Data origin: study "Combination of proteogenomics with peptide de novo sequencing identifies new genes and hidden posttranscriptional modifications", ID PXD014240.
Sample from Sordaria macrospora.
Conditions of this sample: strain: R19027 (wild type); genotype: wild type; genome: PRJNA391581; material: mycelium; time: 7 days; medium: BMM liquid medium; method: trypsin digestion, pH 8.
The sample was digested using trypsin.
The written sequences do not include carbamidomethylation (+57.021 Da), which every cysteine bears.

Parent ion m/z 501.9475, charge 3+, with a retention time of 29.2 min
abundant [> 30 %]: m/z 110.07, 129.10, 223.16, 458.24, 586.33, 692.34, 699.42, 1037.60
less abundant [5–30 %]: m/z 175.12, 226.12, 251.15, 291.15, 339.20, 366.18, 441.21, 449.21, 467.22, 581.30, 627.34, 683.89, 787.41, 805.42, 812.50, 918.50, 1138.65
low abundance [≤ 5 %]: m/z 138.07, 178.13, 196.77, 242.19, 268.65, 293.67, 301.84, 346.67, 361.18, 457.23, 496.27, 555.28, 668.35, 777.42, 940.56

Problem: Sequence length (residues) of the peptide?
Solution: 13 residues.

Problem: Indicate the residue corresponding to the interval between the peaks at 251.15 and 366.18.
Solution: Delta = 115.03; match: aspartate (D) (residue mass 115.03).

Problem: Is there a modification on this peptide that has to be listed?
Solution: Negative.

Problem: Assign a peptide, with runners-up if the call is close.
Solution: HIDTPQLLKPADR
How sure: secure
Alternatives: -

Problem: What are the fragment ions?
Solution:
175.12 y1
223.16 a2
226.12 int. PQ
242.19 int. LK
251.15 b2
293.67 y5^2
339.20 int. PQL
346.67 b6^2
361.18 y3
366.18 b3
441.21 y4-NH3
449.21 b4-H2O
458.24 y4
467.22 b4
496.27 parent-NH3^3
586.33 y5
627.34 y11^2
683.89 y12^2
692.34 b6
699.42 y6
777.42 a7
787.41 b7-H2O
805.42 b7
812.50 y7
918.50 b8
940.56 y8
1037.60 y9
1138.65 y10

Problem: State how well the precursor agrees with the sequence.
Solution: The deviation from the calculated m/z of 501.9475 is +0.1 ppm.